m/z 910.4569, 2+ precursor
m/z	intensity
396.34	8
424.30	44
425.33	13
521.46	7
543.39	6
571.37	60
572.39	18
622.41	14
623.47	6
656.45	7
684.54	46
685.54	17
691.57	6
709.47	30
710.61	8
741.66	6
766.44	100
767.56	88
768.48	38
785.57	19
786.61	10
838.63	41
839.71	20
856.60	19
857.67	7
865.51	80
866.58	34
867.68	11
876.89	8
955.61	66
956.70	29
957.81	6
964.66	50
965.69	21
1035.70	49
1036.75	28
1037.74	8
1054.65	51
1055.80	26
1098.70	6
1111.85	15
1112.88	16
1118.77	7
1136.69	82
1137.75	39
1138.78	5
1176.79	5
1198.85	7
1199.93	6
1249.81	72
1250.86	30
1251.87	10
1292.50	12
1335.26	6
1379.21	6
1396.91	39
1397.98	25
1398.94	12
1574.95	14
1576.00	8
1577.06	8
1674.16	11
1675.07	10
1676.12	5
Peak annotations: 766.44: y7; 1136.69: y11; 865.51: y8; 1249.81: y12; 955.61: b8; 571.37: b4; 1054.65: b9; 964.66: y9; 1035.70: y10; 684.54: b5; 424.30: b3; 838.63: b7-H2O; 1396.91: y13; 1137.75: y11 M+1; 866.58: y8 M+1; 709.47: y6; 1250.86: y12 M+1; 956.70: b8 M+1; 1036.75: y10 M+1; 1055.80: b9 M+1; 1397.98: y13 M+1; 965.69: y9 M+1; 839.71: b7-H2O M+1; 856.60: b7; 785.57: b6; 572.39: b4 M+1; 685.54: b5 M+1; 1111.85: b10; 1574.95: b14; 622.41: y5; 425.33: b3 M+1; 786.61: b6 M+1; 1576.00: b14 M+1; 710.61: y6 M+1; 396.34: a3; 656.45: a5; 857.67: b7 M+1; 521.46: y4; 1118.77: y11-H2O; 1198.85: b11; 543.39: a4; 1199.93: b11 M+1; 691.57: y6-H2O; 623.47: y5 M+1
Top candidate: (+26)-M(ox)LHFLTAVVGSTC(cam)DVK [80%]; alternatively (+26)-MLH(ox)FLTAVVGSTC(cam)DVK [5%]; alternatively something else [15%]
The doubt is over which residue is modified.

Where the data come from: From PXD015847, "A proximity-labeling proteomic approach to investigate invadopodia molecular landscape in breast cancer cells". The material is from Homo sapiens. Conditions of this sample: strain: MDA-MB-231; material: cells; extract: avidin pulldown of biotinylated proteins. The digesting enzyme was trypsin. Data acquired on LTQ Orbitrap Velos. Low-resolution MS/MS; allow 0.5 m/z on fragment masses.